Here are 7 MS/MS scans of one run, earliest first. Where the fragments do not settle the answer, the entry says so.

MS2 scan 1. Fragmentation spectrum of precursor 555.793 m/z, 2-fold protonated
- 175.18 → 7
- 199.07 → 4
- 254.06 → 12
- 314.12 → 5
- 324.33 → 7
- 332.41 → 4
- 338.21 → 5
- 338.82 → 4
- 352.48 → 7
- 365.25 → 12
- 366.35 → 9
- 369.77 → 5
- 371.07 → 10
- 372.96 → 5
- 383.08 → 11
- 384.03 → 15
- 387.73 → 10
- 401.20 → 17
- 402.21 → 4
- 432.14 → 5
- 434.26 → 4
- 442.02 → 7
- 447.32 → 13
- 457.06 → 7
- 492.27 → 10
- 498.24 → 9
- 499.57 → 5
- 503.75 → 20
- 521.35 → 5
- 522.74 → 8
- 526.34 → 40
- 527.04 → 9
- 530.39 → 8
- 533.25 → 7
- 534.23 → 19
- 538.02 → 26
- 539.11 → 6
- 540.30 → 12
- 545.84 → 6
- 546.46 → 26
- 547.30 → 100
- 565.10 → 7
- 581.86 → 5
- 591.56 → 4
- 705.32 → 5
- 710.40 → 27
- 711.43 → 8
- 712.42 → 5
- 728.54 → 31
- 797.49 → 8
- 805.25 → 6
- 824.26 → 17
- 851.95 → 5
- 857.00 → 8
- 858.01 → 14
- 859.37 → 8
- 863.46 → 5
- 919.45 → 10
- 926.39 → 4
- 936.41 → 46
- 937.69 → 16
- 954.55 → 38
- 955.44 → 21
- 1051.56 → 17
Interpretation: RPEAQQPER (0.85)
Modifications: none; Measured neutral mass: 1109.571 Da
Marked peaks:
- 175.18 → 7 <y1>
- 199.07 → 4 <none>
- 254.06 → 12 <b2>
- 314.12 → 5 <none>
- 324.33 → 7 <none>
- 332.41 → 4 <none>
- 338.21 → 5 <none>
- 338.82 → 4 <none>
- 352.48 → 7 <none>
- 365.25 → 12 <b3-H2O>
- 366.35 → 9 <none>
- 369.77 → 5 <none>
- 371.07 → 10 <none>
- 372.96 → 5 <none>
- 383.08 → 11 <b3>
- 384.03 → 15 <none>
- 387.73 → 10 <none>
- 401.20 → 17 <y3>
- 402.21 → 4 <y3 isotope>
- 432.14 → 5 <none>
- 434.26 → 4 <none>
- 442.02 → 7 <none>
- 447.32 → 13 <none>
- 457.06 → 7 <none>
- 492.27 → 10 <none>
- 498.24 → 9 <none>
- 499.57 → 5 <none>
- 503.75 → 20 <none>
- 521.35 → 5 <none>
- 522.74 → 8 <none>
- 526.34 → 40 <none>
- 527.04 → 9 <none>
- 530.39 → 8 <none>
- 533.25 → 7 <none>
- 534.23 → 19 <none>
- 538.02 → 26 <none>
- 539.11 → 6 <none>
- 540.30 → 12 <none>
- 545.84 → 6 <none>
- 546.46 → 26 <none>
- 547.30 → 100 <none>
- 565.10 → 7 <none>
- 581.86 → 5 <none>
- 591.56 → 4 <none>
- 705.32 → 5 <none>
- 710.40 → 27 <b6>
- 711.43 → 8 <none>
- 712.42 → 5 <none>
- 728.54 → 31 <y6>
- 797.49 → 8 <none>
- 805.25 → 6 <none>
- 824.26 → 17 <none>
- 851.95 → 5 <none>
- 857.00 → 8 <none>
- 858.01 → 14 <none>
- 859.37 → 8 <none>
- 863.46 → 5 <none>
- 919.45 → 10 <b8-NH3>
- 926.39 → 4 <none>
- 936.41 → 46 <b8>
- 937.69 → 16 <none>
- 954.55 → 38 <y8>
- 955.44 → 21 <y8 isotope>
- 1051.56 → 17 <none>

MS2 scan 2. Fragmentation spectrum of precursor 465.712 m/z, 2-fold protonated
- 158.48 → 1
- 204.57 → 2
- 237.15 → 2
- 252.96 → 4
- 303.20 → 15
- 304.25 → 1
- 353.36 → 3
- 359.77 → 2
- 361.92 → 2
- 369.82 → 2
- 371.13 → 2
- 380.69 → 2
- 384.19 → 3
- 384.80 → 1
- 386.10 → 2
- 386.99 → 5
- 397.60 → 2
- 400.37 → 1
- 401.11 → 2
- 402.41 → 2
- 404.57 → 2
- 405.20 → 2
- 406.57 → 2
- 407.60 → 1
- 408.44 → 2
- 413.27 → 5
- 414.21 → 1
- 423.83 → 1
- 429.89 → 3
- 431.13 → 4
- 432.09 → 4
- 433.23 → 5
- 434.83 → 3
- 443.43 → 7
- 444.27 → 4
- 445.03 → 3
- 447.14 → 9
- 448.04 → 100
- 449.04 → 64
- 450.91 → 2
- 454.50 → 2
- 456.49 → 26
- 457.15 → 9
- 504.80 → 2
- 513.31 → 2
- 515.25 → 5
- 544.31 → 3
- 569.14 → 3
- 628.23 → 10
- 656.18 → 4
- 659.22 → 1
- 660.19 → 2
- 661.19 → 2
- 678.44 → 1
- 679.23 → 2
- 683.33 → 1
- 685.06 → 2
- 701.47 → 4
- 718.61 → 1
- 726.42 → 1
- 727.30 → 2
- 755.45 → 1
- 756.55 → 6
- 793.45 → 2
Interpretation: HDYPDQR (0.85)
Modifications: none; Measured neutral mass: 929.409 Da
Marked peaks:
- 158.48 → 1 <none>
- 204.57 → 2 <none>
- 237.15 → 2 <none>
- 252.96 → 4 <b2>
- 303.20 → 15 <y2>
- 304.25 → 1 <none>
- 353.36 → 3 <none>
- 359.77 → 2 <none>
- 361.92 → 2 <none>
- 369.82 → 2 <none>
- 371.13 → 2 <none>
- 380.69 → 2 <none>
- 384.19 → 3 <none>
- 384.80 → 1 <none>
- 386.10 → 2 <none>
- 386.99 → 5 <none>
- 397.60 → 2 <none>
- 400.37 → 1 <none>
- 401.11 → 2 <y3-NH3>
- 402.41 → 2 <none>
- 404.57 → 2 <none>
- 405.20 → 2 <none>
- 406.57 → 2 <none>
- 407.60 → 1 <none>
- 408.44 → 2 <none>
- 413.27 → 5 <none>
- 414.21 → 1 <none>
- 423.83 → 1 <none>
- 429.89 → 3 <none>
- 431.13 → 4 <none>
- 432.09 → 4 <none>
- 433.23 → 5 <none>
- 434.83 → 3 <none>
- 443.43 → 7 <none>
- 444.27 → 4 <none>
- 445.03 → 3 <none>
- 447.14 → 9 <none>
- 448.04 → 100 <none>
- 449.04 → 64 <none>
- 450.91 → 2 <none>
- 454.50 → 2 <none>
- 456.49 → 26 <p-H2O++>
- 457.15 → 9 <none>
- 504.80 → 2 <none>
- 513.31 → 2 <none>
- 515.25 → 5 <y4>
- 544.31 → 3 <none>
- 569.14 → 3 <none>
- 628.23 → 10 <b5>
- 656.18 → 4 <none>
- 659.22 → 1 <none>
- 660.19 → 2 <none>
- 661.19 → 2 <y5-NH3>
- 678.44 → 1 <none>
- 679.23 → 2 <none>
- 683.33 → 1 <none>
- 685.06 → 2 <none>
- 701.47 → 4 <none>
- 718.61 → 1 <none>
- 726.42 → 1 <none>
- 727.30 → 2 <none>
- 755.45 → 1 <none>
- 756.55 → 6 <none>
- 793.45 → 2 <none>

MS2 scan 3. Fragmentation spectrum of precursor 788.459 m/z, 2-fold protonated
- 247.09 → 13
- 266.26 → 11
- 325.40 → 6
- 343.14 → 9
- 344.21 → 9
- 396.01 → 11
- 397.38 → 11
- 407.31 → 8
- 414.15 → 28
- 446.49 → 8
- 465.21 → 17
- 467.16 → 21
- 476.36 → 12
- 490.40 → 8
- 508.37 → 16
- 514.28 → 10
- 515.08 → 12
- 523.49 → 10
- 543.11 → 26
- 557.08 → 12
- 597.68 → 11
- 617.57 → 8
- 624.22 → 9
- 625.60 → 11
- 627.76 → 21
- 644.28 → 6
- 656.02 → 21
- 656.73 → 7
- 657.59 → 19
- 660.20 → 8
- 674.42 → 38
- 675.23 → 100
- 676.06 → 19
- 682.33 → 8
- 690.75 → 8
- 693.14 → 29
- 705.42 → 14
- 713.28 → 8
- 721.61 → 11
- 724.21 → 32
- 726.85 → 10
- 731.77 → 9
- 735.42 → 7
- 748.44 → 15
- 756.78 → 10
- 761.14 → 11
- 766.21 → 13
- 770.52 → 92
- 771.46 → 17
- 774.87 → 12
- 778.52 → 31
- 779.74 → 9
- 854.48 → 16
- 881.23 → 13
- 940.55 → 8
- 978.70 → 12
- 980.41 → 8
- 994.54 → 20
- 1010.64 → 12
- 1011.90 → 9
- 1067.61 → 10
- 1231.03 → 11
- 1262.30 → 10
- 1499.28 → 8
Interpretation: no confident match
Measured neutral mass: 1574.903 Da

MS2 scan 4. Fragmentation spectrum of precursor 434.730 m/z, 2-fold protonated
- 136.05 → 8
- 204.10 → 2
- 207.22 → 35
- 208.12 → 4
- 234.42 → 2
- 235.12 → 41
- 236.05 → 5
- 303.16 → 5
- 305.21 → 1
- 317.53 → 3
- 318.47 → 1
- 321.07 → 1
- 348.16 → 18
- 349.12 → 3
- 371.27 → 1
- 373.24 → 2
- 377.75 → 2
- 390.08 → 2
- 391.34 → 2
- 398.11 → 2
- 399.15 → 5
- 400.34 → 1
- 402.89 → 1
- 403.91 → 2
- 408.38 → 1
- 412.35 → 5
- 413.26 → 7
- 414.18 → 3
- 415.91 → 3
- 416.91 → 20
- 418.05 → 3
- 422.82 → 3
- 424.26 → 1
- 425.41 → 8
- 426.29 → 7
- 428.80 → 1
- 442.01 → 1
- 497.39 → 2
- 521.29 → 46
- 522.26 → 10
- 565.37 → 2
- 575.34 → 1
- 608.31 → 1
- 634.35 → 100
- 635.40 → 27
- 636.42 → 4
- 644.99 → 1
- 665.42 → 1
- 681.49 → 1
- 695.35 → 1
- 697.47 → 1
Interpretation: AYISETGK (0.75)
Measured neutral mass: 867.445 Da
Marked peaks:
- 136.05 → 8 <immonium Y>
- 204.10 → 2 <none>
- 207.22 → 35 <a2>
- 208.12 → 4 <none>
- 234.42 → 2 <none>
- 235.12 → 41 <b2>
- 236.05 → 5 <none>
- 303.16 → 5 <none>
- 305.21 → 1 <none>
- 317.53 → 3 <none>
- 318.47 → 1 <none>
- 321.07 → 1 <none>
- 348.16 → 18 <b3>
- 349.12 → 3 <none>
- 371.27 → 1 <none>
- 373.24 → 2 <none>
- 377.75 → 2 <none>
- 390.08 → 2 <none>
- 391.34 → 2 <none>
- 398.11 → 2 <none>
- 399.15 → 5 <none>
- 400.34 → 1 <none>
- 402.89 → 1 <none>
- 403.91 → 2 <none>
- 408.38 → 1 <none>
- 412.35 → 5 <none>
- 413.26 → 7 <none>
- 414.18 → 3 <none>
- 415.91 → 3 <none>
- 416.91 → 20 <none>
- 418.05 → 3 <none>
- 422.82 → 3 <none>
- 424.26 → 1 <none>
- 425.41 → 8 <none>
- 426.29 → 7 <none>
- 428.80 → 1 <none>
- 442.01 → 1 <none>
- 497.39 → 2 <none>
- 521.29 → 46 <y5>
- 522.26 → 10 <y5 isotope>
- 565.37 → 2 <none>
- 575.34 → 1 <none>
- 608.31 → 1 <none>
- 634.35 → 100 <y6>
- 635.40 → 27 <y6 isotope>
- 636.42 → 4 <none>
- 644.99 → 1 <none>
- 665.42 → 1 <none>
- 681.49 → 1 <none>
- 695.35 → 1 <none>
- 697.47 → 1 <none>

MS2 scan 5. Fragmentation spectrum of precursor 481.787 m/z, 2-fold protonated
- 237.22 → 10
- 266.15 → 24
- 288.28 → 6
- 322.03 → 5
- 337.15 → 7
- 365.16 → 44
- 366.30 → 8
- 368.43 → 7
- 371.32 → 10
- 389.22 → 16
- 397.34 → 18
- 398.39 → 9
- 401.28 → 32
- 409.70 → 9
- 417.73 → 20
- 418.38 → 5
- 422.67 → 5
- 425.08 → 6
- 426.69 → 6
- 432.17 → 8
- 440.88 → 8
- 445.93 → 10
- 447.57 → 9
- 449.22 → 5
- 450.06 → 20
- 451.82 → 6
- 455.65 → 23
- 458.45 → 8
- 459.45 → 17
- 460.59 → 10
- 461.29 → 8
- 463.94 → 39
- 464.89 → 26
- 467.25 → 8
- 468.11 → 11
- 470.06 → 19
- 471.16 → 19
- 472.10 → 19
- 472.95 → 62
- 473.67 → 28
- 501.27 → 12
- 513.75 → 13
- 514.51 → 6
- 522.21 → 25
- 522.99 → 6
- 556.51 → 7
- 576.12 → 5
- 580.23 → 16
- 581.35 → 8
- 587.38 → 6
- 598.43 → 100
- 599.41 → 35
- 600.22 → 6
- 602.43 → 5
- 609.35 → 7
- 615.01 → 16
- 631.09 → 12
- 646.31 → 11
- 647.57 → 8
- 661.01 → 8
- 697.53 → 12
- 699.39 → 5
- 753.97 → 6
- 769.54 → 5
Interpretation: GAHVPAALAR (0.75)
Measured neutral mass: 961.559 Da
Marked peaks:
- 237.22 → 10 <none>
- 266.15 → 24 <b3>
- 288.28 → 6 <none>
- 322.03 → 5 <none>
- 337.15 → 7 <a4>
- 365.16 → 44 <b4>
- 366.30 → 8 <b4 isotope>
- 368.43 → 7 <none>
- 371.32 → 10 <none>
- 389.22 → 16 <none>
- 397.34 → 18 <none>
- 398.39 → 9 <none>
- 401.28 → 32 <none>
- 409.70 → 9 <none>
- 417.73 → 20 <y8++>
- 418.38 → 5 <none>
- 422.67 → 5 <none>
- 425.08 → 6 <none>
- 426.69 → 6 <none>
- 432.17 → 8 <none>
- 440.88 → 8 <none>
- 445.93 → 10 <none>
- 447.57 → 9 <none>
- 449.22 → 5 <none>
- 450.06 → 20 <none>
- 451.82 → 6 <none>
- 455.65 → 23 <none>
- 458.45 → 8 <none>
- 459.45 → 17 <none>
- 460.59 → 10 <none>
- 461.29 → 8 <none>
- 463.94 → 39 <none>
- 464.89 → 26 <none>
- 467.25 → 8 <none>
- 468.11 → 11 <none>
- 470.06 → 19 <none>
- 471.16 → 19 <none>
- 472.10 → 19 <none>
- 472.95 → 62 <p-H2O++>
- 473.67 → 28 <none>
- 501.27 → 12 <y5>
- 513.75 → 13 <none>
- 514.51 → 6 <none>
- 522.21 → 25 <none>
- 522.99 → 6 <none>
- 556.51 → 7 <none>
- 576.12 → 5 <none>
- 580.23 → 16 <none>
- 581.35 → 8 <none>
- 587.38 → 6 <none>
- 598.43 → 100 <y6>
- 599.41 → 35 <y6 isotope>
- 600.22 → 6 <none>
- 602.43 → 5 <none>
- 609.35 → 7 <none>
- 615.01 → 16 <none>
- 631.09 → 12 <none>
- 646.31 → 11 <none>
- 647.57 → 8 <none>
- 661.01 → 8 <none>
- 697.53 → 12 <y7>
- 699.39 → 5 <b8-H2O>
- 753.97 → 6 <none>
- 769.54 → 5 <none>

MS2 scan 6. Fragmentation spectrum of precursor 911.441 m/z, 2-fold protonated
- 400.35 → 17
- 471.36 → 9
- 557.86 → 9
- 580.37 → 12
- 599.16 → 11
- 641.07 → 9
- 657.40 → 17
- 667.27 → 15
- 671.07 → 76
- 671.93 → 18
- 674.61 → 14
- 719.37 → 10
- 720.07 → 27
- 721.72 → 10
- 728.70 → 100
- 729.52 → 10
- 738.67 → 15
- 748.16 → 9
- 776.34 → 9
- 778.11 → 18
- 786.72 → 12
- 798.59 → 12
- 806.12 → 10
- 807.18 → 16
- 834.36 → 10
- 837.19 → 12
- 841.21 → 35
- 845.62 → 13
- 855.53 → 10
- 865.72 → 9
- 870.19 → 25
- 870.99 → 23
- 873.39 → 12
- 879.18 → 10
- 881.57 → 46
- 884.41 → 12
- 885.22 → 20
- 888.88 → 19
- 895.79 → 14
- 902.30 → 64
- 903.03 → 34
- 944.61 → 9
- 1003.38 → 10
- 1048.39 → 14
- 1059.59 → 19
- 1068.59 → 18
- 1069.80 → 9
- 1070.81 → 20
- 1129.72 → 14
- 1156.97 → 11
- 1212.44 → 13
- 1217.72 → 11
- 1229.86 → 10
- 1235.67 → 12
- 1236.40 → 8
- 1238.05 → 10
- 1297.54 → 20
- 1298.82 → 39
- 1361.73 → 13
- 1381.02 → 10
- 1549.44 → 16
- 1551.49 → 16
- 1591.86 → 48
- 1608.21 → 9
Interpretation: no peptide assigned
Measured neutral mass: 1820.867 Da

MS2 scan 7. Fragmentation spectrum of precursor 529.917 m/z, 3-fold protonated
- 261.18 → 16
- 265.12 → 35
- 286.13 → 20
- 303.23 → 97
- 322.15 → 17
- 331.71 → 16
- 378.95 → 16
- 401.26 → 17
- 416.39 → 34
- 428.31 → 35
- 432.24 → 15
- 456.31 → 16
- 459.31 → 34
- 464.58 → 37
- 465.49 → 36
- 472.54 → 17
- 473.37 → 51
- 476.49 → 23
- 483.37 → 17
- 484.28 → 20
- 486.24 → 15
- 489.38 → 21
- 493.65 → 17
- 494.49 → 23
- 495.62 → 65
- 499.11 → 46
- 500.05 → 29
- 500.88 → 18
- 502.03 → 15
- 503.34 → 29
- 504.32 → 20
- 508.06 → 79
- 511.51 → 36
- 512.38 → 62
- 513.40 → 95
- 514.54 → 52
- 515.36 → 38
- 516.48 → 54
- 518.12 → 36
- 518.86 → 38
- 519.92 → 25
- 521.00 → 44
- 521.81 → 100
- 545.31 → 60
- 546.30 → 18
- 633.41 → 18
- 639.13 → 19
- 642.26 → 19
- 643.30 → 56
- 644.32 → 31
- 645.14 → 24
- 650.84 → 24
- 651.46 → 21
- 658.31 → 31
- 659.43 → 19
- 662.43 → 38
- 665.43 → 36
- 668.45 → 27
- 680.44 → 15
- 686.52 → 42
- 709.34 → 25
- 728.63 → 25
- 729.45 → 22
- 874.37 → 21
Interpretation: MGGMHGFNLNPEQR (0.75)
Measured neutral mass: 1586.729 Da
Marked peaks:
- 261.18 → 16 <none>
- 265.12 → 35 <none>
- 286.13 → 20 <b6++ or y2-NH3>
- 303.23 → 97 <y2>
- 322.15 → 17 <none>
- 331.71 → 16 <none>
- 378.95 → 16 <y6++>
- 401.26 → 17 <none>
- 416.39 → 34 <none>
- 428.31 → 35 <none>
- 432.24 → 15 <y3>
- 456.31 → 16 <none>
- 459.31 → 34 <none>
- 464.58 → 37 <none>
- 465.49 → 36 <none>
- 472.54 → 17 <none>
- 473.37 → 51 <b9++>
- 476.49 → 23 <none>
- 483.37 → 17 <none>
- 484.28 → 20 <none>
- 486.24 → 15 <none>
- 489.38 → 21 <none>
- 493.65 → 17 <none>
- 494.49 → 23 <none>
- 495.62 → 65 <none>
- 499.11 → 46 <none>
- 500.05 → 29 <none>
- 500.88 → 18 <none>
- 502.03 → 15 <none>
- 503.34 → 29 <none>
- 504.32 → 20 <none>
- 508.06 → 79 <none>
- 511.51 → 36 <none>
- 512.38 → 62 <none>
- 513.40 → 95 <none>
- 514.54 → 52 <none>
- 515.36 → 38 <none>
- 516.48 → 54 <none>
- 518.12 → 36 <none>
- 518.86 → 38 <none>
- 519.92 → 25 <none>
- 521.00 → 44 <none>
- 521.81 → 100 <none>
- 545.31 → 60 <none>
- 546.30 → 18 <none>
- 633.41 → 18 <none>
- 639.13 → 19 <none>
- 642.26 → 19 <none>
- 643.30 → 56 <y5 or b12++>
- 644.32 → 31 <none>
- 645.14 → 24 <none>
- 650.84 → 24 <none>
- 651.46 → 21 <none>
- 658.31 → 31 <none>
- 659.43 → 19 <none>
- 662.43 → 38 <none>
- 665.43 → 36 <none>
- 668.45 → 27 <none>
- 680.44 → 15 <none>
- 686.52 → 42 <none>
- 709.34 → 25 <none>
- 728.63 → 25 <none>
- 729.45 → 22 <none>
- 874.37 → 21 <none>

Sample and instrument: Cells washed in phosphate buffer, sonicated, proteins precipitated with 2D Clean-Up kit, resuspended in urea buffer; label-free LC-MS/MS on Orbitrap Fusion. The sample: organism: Azotobacter chroococcum; strain: NCIMB 8003; material: cells. Enzymatic digestion was performed using trypsin. Instrument: Orbitrap Fusion (fragmentation by CID). MS2 resolution: low (0.5 m/z tolerance).